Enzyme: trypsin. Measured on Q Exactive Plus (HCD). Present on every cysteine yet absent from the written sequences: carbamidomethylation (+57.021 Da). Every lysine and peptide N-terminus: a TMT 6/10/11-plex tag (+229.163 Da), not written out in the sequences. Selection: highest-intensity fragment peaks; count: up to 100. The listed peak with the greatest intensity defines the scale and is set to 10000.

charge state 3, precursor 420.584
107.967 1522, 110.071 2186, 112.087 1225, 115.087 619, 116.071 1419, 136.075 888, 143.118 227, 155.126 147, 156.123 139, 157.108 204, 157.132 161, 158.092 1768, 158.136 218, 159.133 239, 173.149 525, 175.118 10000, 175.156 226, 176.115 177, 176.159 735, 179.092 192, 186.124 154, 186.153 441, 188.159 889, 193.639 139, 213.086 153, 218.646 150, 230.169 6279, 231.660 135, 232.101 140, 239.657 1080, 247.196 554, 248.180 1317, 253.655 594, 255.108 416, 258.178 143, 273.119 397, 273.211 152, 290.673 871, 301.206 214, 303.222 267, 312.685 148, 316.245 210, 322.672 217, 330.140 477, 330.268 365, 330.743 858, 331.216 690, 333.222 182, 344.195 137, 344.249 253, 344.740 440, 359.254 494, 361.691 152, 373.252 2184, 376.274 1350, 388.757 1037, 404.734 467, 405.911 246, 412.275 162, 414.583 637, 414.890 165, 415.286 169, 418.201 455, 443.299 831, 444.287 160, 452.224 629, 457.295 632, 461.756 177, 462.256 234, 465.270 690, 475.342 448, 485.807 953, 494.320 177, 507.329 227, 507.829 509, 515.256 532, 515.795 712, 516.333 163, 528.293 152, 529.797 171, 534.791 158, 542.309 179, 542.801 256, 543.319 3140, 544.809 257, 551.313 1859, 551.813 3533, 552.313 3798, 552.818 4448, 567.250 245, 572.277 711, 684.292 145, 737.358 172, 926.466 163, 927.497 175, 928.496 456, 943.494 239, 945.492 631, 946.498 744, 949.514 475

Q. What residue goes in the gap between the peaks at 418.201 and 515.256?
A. Subtraction gives 97.055, which matches the residue mass of proline (P) (97.053).

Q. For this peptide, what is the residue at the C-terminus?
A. Arginine, i.e. R.

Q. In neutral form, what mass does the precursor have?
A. That works out to 1258.730 Da: (m/z − 1.00728) × 3.

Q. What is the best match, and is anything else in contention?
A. TKGPAGDR, probability 0.99

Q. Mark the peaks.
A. imm R-NH3 (112.087), y(1)-H2O (157.108), y(1)-NH3 (158.092), y(1) (175.118), tag ion (230.169), y(2)-NH3 (273.119), a(1) (303.222), y(3)-NH3 (330.140), b(1) (331.216), b(2)++ (344.740), b(3)++ (373.252), precursor-H2O+++ (414.583), y(4) (418.201), b(5)++ (457.295), y(7)++ (465.270), b(6)++ (485.807), y(5) (515.256), b(7)++ (543.319), y(6) (572.277)

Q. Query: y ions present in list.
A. y1, y4, y5, y6 and y7.

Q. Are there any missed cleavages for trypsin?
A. n = 1; after K2.

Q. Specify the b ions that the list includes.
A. b1, b2, b3, b5, b6 and b7.

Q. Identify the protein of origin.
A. Microtubule-associated protein 1S (Map1s, Q8C052), residues 800 to 807.